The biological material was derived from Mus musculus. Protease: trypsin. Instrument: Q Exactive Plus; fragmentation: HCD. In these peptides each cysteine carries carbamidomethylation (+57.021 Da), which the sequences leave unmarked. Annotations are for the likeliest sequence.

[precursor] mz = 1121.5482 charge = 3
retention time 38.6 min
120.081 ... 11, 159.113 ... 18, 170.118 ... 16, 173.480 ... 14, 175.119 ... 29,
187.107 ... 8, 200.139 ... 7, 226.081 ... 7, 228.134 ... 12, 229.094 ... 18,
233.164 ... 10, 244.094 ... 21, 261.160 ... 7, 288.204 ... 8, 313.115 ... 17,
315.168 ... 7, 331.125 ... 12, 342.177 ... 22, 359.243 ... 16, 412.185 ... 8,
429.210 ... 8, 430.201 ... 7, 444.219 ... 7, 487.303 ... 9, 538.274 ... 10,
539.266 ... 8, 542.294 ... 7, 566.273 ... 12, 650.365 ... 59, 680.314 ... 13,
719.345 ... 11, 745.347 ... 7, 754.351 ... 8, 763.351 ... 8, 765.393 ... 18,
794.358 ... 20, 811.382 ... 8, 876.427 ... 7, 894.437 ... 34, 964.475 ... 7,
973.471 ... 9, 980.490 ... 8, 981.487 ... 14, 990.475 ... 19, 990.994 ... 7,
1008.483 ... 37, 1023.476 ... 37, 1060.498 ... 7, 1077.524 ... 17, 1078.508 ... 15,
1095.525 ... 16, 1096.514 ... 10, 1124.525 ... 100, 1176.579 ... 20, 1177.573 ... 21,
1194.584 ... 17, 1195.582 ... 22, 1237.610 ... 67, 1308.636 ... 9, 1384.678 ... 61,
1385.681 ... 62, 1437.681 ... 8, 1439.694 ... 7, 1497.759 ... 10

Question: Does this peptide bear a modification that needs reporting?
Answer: Yes. To be listed: hydroxyisobutyrylation on K8.

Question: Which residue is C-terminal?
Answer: R, that is, arginine.

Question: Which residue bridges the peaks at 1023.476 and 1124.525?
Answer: The spacing comes out at 101.049. That corresponds to threonine (T), residue mass 101.048.

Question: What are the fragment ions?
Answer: 175.119 y_1+ +R; 288.204 y_2+ +L; 359.243 y_3+ +A; 487.303 y_4+ +Q; 650.365 y_5+ +Y; 765.393 y_6+ +D; 894.437 y_7+ +E; 1023.476 y_8+ +E; 1124.525 y_9+ +T; 1237.610 y_10+ +I; 1384.678 y_11+ +F; 1497.759 y_12+ +L; 187.107 b_2+ +SV; 315.168 b_3+ +Q; 429.210 b_4+ +N; 566.273 b_5+ +H; 680.314 b_6+ +N; 794.358 b_7+ +N; 1008.483 b_8+ +K(+86.04); 1095.525 b_9+ +S; 1194.584 b_10+ +V; 1308.636 b_11+ +N; 1437.681 b_12+ +E; 719.345 b_12++; 876.427 b_15++ +SLN; 412.185 b_4-NH3+; 990.475 b_8-H2O+; 1077.524 b_9-H2O+; 1078.508 b_9-NH3+; 539.266 b_9-H2O++; 1176.579 b_10-H2O+; 1177.573 b_10-NH3+; 754.351 b_13-NH3++; 159.113 a_2+; 538.274 a_5+; 980.490 a_8+; 200.139 VQ-CO internal; 228.134 VQ internal; 229.094 NN internal; 233.164 LF-CO internal; 244.094 NE internal; 261.160 LF internal; 313.115 NES-H2O internal; 331.125 NES internal; 342.177 VQN internal; 120.081 Imm-F; 1195.582 b_10+ isotope; 1385.681 y_11+ isotope

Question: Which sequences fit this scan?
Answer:
* SVQNHNNK(+86.04)SVNESLNNLFITEEDYQALR - 0.90

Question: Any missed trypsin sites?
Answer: Zero.

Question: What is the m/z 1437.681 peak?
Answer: m/z 1437.681 represents b_12+, namely the first 12 residues (SVQNHNNKSVNE), charge 1+.

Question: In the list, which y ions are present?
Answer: y1, y2, y3, y4, y5, y6, y7, y8, y9, y10, y11 and y12.